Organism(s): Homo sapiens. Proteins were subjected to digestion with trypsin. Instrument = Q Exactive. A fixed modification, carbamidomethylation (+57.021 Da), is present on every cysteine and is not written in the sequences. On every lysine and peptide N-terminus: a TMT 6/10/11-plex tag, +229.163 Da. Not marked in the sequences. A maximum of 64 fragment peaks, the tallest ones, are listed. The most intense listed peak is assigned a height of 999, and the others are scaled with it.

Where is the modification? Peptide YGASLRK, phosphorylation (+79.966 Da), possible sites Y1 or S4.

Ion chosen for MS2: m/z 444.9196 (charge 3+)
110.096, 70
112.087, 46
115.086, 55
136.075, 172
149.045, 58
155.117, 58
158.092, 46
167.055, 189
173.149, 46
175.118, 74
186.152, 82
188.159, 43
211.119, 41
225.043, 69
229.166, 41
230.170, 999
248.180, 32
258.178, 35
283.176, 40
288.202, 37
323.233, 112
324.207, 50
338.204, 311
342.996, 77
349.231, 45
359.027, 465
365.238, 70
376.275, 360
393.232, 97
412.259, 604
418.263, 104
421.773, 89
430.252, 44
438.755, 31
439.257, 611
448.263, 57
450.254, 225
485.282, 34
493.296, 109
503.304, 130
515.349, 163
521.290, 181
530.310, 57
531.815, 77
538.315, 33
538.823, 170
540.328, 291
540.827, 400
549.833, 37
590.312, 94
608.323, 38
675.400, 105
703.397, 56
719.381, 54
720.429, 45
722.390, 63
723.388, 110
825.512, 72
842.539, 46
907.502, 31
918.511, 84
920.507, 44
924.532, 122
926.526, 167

The modification is located at S4, i.e. YGAS[Phospho]LRK. Compatible with b1 at 393.232, b2 at 450.254 and b3 at 521.290: S4. Not compatible: Y1.

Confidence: 99%
Fragment annotation:
112.09	immonium R-NH3
136.08	immonium Y
230.17	cleaved tag
258.18	y2-NH3^2+
323.23	y3^2+
365.24	a1
376.28	y1
393.23	b1
412.26	p-H3PO4^3+
421.77	y6-H3PO4^2+
430.25	b6-H3PO4^2+
450.25	b2
493.30	a3
515.35	y2-NH3
521.29	b3
590.31	b4-H3PO4
703.40	b5-H3PO4
842.54	y6-H3PO4